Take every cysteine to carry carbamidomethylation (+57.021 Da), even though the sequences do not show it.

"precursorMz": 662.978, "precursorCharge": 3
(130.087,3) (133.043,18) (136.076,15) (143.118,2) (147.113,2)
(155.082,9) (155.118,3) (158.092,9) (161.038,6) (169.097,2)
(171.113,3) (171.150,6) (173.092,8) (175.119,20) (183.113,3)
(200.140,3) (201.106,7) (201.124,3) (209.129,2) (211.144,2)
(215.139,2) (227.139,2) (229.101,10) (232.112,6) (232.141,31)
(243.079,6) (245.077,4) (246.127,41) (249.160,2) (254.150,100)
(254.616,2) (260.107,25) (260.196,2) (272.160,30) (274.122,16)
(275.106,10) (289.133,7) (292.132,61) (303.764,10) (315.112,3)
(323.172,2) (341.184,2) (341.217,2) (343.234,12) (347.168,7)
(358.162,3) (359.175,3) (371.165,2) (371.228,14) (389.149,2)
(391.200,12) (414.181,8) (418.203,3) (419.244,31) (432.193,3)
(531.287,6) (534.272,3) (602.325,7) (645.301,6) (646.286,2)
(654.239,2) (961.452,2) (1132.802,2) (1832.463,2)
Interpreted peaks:
m/z 133.043: a1
m/z 136.076: imm Y
m/z 158.092: y1-NH3
m/z 175.119: y1
m/z 232.141: y2
m/z 246.127: a2
m/z 274.122: b2
m/z 347.168: y3
m/z 389.149: b3
m/z 418.203: y4
m/z 531.287: y5
m/z 602.325: y6
m/z 961.452: b8
First choice: CIDVRPGYCYTALAN(+0.98)GR
Confidence in the match: 99%
Modifications: deamidation on N15; Elemental formula: C84H131N25O27S2; Theoretical neutral mass: 1985.9088 Da; Explained intensity: 28%; Bond coverage: 9 of 16; From protein: Fibrillin-1 (FBN1, F7CKI7); Protein positions: 328-344; Taxon: Equus caballus

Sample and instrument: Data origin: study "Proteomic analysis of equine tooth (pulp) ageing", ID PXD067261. This sample is of Equus caballus origin. Conditions of this sample: material: dental pulp of cheek tooth; extract: guanidine hydrochloride extract. The digest was prepared with trypsin. Note that the instrument was Q Exactive HF.